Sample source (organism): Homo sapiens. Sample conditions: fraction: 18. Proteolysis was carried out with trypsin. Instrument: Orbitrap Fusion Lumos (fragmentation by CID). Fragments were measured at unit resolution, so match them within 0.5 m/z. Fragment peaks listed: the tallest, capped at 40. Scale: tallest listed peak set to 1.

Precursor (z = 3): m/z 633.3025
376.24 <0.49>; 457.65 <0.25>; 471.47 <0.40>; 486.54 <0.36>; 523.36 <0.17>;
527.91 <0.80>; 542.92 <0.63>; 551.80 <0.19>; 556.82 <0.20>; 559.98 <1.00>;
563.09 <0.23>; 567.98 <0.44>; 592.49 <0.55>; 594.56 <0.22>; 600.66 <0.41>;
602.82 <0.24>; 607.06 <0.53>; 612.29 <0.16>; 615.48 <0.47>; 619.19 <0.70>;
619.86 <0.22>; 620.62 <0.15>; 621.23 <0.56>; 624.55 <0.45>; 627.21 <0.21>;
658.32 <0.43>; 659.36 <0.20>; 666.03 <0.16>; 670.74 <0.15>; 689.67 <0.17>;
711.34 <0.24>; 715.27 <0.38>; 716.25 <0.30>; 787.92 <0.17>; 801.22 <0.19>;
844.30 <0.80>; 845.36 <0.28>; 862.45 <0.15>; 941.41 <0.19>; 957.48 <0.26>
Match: (+229.16)-WNQPWLEFDMM(+15.99)R, 45%; else (+229.16)-WNQPWLEFDM(+15.99)MR, 45%
These differ only in where the modification sits.
Species: Homo sapiens
Measured neutral mass: 1896.886 Da
Annotation for the first candidate: 527.91 b6 2+; 592.49 b7 2+; 621.23 y9 2+; 658.32 b3; 659.36 b3 iso1; 666.03 b8 2+; 715.27 y5; 844.30 y6; 845.36 y6 iso1; 862.45 b11 2+; 941.41 b5; 957.48 y7